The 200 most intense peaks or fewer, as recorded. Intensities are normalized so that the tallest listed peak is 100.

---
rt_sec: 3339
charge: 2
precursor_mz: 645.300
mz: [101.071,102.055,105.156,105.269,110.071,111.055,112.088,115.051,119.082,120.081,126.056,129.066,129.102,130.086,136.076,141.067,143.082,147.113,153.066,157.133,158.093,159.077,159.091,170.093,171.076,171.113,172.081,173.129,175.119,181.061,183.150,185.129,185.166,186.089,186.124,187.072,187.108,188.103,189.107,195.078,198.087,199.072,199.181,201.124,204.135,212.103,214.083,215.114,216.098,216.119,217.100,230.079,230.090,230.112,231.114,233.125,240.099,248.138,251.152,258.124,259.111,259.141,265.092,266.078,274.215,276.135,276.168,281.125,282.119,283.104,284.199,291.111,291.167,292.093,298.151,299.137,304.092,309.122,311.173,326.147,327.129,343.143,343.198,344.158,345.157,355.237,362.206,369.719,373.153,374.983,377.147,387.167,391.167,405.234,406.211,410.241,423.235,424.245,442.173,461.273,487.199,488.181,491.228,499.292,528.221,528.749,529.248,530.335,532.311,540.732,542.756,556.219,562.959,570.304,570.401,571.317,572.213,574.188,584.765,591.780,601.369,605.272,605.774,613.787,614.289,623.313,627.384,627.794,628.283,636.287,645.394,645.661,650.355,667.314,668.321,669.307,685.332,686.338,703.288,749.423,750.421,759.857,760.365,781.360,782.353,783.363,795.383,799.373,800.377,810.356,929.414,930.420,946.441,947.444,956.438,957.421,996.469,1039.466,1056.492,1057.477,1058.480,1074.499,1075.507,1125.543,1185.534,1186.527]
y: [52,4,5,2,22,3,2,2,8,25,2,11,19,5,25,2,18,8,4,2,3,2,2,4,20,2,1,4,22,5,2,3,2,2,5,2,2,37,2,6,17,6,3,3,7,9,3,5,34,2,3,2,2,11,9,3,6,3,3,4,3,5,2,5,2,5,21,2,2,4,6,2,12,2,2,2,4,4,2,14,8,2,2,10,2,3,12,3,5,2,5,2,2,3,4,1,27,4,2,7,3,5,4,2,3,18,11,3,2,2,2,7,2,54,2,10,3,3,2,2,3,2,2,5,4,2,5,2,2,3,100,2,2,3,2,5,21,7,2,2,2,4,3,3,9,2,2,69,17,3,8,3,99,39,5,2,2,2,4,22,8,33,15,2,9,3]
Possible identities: {"NTQFNDFFTR": "99%"}
Modified residues: none; Molecular formula: C58H80N16O18; Calculated monoisotopic mass: 1288.5836 Da; Explained intensity: 57%; Backbone bonds with an ion: 8 of 9; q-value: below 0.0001
Labelled peaks: 101.071 (immonium Q); 112.088 (immonium R-NH3); 120.081 (immonium F); 158.093 (y1-NH3); 175.119 (y1); 188.103 (a2); 189.107 (a2 isotope); 198.087 (b2-H2O); 199.072 (b2-NH3); 212.103 (internal TQ-H2O); 216.098 (b2); 217.100 (b2 isotope); 230.079 (internal ND); 230.112 (internal TQ); 248.138 (internal QF-CO); 259.141 (y2-NH3); 276.135 (internal QF); 276.168 (y2); 326.147 (b3-H2O); 327.129 (b3-NH3); 344.158 (b3); 377.147 (internal FND); 406.211 (y3-NH3); 423.235 (y3); 491.228 (b4); 528.749 (y8-H2O 2+); 529.248 (y8-H2O 2+ isotope); 570.304 (y4); 605.272 (b5); 636.287 (prec-H2O 2+); 667.314 (y5-H2O); 668.321 (y5-H2O isotope); 685.332 (y5); 686.338 (y5 isotope); 781.360 (y6-H2O); 782.353 (y6-NH3); 783.363 (y6-NH3 isotope); 799.373 (y6); 800.377 (y6 isotope); 929.414 (y7-NH3); 930.420 (y7-NH3 isotope); 946.441 (y7); 947.444 (y7 isotope); 1056.492 (y8-H2O); 1057.477 (y8-NH3); 1058.480 (y8-NH3 isotope); 1074.499 (y8); 1075.507 (y8 isotope)

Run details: Sample: Maribacter sp. MAR_2009_72. Conditions of this sample: strain: MAR_2009_72 (DSM 29384); material: cells; medium: HaHa_100V with 0.3 g/L casamino acids; treatment: galactose; dose: 2 g/L; time: harvest at OD600 0.25. The sample was digested using trypsin. Mass spectrometer: Q Exactive HF. Fragmentation method: HCD.